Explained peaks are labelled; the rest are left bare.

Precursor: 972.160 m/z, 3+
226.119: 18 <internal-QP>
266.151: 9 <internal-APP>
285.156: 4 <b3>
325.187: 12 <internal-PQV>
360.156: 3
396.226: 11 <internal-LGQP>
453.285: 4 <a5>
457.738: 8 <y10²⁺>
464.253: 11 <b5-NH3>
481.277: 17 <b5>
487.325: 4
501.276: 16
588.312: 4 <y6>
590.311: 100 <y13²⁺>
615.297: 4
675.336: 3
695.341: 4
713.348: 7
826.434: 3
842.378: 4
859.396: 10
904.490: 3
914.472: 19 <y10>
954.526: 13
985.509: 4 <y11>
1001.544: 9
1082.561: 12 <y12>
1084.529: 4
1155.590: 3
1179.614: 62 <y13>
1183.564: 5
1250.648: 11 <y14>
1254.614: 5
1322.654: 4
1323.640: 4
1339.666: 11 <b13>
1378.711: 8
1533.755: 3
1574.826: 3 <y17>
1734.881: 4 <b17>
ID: IGNPVPYNEGLGQPQVAPPAPAASPAASSR with an M+1 precursor
Confidence: 0.75
Lower-ranked matches: IGNPVPYN[+0.9840]EGLGQPQVAPPAPAASPAASSR, 0.05
Precursor neutral mass: 2913.458 Da (M+1 peak)

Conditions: Source species: Homo sapiens. The erythroleukemia cell lines K562 and UT7 were analysed alongside, and each sample was split into SCX fractions. Recorded for this sample: material: cord blood-derived erythroid cells; fraction: SCX fraction 1; method: Q Exactive, label-free. Proteolysis was carried out with trypsin. Peptide fragmentation: HCD.